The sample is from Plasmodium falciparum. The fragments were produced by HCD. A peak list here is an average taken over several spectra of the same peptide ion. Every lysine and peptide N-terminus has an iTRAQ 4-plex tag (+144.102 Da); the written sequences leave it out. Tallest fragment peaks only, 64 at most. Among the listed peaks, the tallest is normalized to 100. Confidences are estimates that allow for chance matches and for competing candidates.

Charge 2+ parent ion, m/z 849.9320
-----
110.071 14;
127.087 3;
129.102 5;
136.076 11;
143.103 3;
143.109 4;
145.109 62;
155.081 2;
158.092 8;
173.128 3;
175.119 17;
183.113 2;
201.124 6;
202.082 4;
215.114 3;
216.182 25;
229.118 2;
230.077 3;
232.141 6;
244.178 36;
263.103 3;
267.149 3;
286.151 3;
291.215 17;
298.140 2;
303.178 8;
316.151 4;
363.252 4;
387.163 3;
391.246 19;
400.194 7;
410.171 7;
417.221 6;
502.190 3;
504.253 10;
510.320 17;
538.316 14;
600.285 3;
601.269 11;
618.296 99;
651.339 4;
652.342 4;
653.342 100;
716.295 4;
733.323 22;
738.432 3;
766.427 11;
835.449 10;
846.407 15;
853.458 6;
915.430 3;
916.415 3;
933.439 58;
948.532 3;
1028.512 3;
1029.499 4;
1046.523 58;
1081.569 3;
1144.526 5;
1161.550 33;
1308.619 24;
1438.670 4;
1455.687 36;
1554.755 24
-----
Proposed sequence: VFFDISIDNSNAGR
Confidence: very strong, 99%
Other possibilities: none
Modified residues: only the fixed ones | Formula: C72[13C]3H115N20[15N]O24 | Calculated monoisotopic mass: 1697.8495 Da | Backbone bonds with an ion: 13 of 13 | Order taken from the database: none
Peaks accounted for:
m/z 145.11: tag ion
m/z 158.09: y1-NH3
m/z 173.13: IS-CO internal
m/z 175.12: y1
m/z 183.11: IS-H2O internal
m/z 201.12: IS internal
m/z 202.08: NS internal
m/z 215.11: y2-NH3
m/z 216.18: a1
m/z 229.12: DI internal
m/z 230.08: DN internal
m/z 232.14: y2
m/z 244.18: b1
m/z 263.10: FD internal
m/z 286.15: y3-NH3
m/z 298.14: DIS-H2O internal
m/z 303.18: y3
m/z 316.15: DIS internal
m/z 363.25: a2
m/z 387.16: NSNA internal
m/z 391.25: b2
m/z 400.19: y4-NH3
m/z 410.17: FFD internal
m/z 417.22: y4
m/z 504.25: y5
m/z 510.32: a3
m/z 538.32: b3
m/z 600.29: y6-H2O
m/z 601.27: y6-NH3
m/z 618.30: y6
m/z 653.34: b4
m/z 716.30: y7-NH3
m/z 733.32: y7
m/z 738.43: a5
m/z 766.43: b5
m/z 835.45: b6-H2O
m/z 846.41: y8
m/z 853.46: b6
m/z 915.43: y9-H2O
m/z 916.42: y9-NH3
m/z 933.44: y9
m/z 948.53: b7-H2O
m/z 1028.51: y10-H2O
m/z 1029.50: y10-NH3
m/z 1046.52: y10
m/z 1081.57: b8
m/z 1144.53: y11-NH3
m/z 1161.55: y11
m/z 1308.62: y12
m/z 1438.67: y13-NH3
m/z 1455.69: y13